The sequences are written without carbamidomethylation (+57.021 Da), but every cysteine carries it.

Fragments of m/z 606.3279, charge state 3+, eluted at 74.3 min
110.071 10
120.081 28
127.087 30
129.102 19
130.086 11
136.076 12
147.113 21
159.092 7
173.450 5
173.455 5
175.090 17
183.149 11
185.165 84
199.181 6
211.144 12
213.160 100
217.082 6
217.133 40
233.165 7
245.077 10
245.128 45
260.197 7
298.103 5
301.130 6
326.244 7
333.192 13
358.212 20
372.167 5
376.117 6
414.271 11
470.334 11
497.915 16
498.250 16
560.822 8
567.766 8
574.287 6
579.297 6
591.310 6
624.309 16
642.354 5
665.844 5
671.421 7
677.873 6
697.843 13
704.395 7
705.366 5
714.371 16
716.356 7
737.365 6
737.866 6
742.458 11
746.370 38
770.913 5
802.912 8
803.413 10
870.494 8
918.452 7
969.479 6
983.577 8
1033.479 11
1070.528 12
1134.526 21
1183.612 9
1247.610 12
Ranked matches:
1. VLLPFLTDTTHM(+15.99)VWK	99%
Calculated monoisotopic mass: 1815.9593 Da; Share of listed intensity explained: 76%; Backbone bonds with an ion: 11 of 14; Protein match: Adenylosuccinate synthetase (purA, A0AA86AP15); Protein positions: 191-205; Taxon: Sulfurospirillum multivorans; Measured neutral mass: 1815.962 Da; Order taken from the database: V1-L2, M12-V13
Peak labels:
110.071 10 imm H
120.081 28 imm F
127.087 30 ?
129.102 19 y1-H2O
130.086 11 y1-NH3
136.076 12 ?
147.113 21 y1
159.092 7 imm W
173.450 5 ?
173.455 5 ?
175.090 17 ?
183.149 11 internal LP-CO
185.165 84 a2
199.181 6 ?
211.144 12 internal LP
213.160 100 b2
217.082 6 internal TD
217.133 40 internal PF-CO
233.165 7 ?
245.077 10 ?
245.128 45 internal PF
260.197 7 ?
298.103 5 ?
301.130 6 ?
326.244 7 b3
333.192 13 y2
358.212 20 internal LPF
372.167 5 ?
376.117 6 ?
414.271 11 ?
470.334 11 ?
497.915 16 y12³⁺
498.250 16 y12³⁺ 13C
560.822 8 ?
567.766 8 y9²⁺
574.287 6 internal PFLTD
579.297 6 y4
591.310 6 ?
624.309 16 y10²⁺
642.354 5 ?
665.844 5 y11-CH4SO²⁺
671.421 7 ?
677.873 6 ?
697.843 13 y11²⁺
704.395 7 ?
705.366 5 ?
714.371 16 y12-CH4SO²⁺
716.356 7 y5
737.365 6 y12-H2O²⁺
737.866 6 y12-H2O²⁺ 13C
742.458 11 ?
746.370 38 y12²⁺
770.913 5 y13-CH4SO²⁺
802.912 8 y13²⁺
803.413 10 y13²⁺ 13C
870.494 8 ?
918.452 7 y7
969.479 6 y8-CH4SO
983.577 8 ?
1033.479 11 y8
1070.528 12 y9-CH4SO
1134.526 21 y9
1183.612 9 y10-CH4SO
1247.610 12 y10

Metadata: Species in the dataset: Sulfurospirillum multivorans and Sulfurospirillum cavolei NBRC 109482. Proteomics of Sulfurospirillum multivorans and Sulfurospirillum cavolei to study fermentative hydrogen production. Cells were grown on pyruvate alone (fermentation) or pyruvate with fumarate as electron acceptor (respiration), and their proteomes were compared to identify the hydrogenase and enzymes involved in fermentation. Sample details: material: cells; extract: crude extract, short SDS gel cleanup. Protease for the digest: trypsin. MS instrument: Orbitrap Fusion | fragmentation: HCD.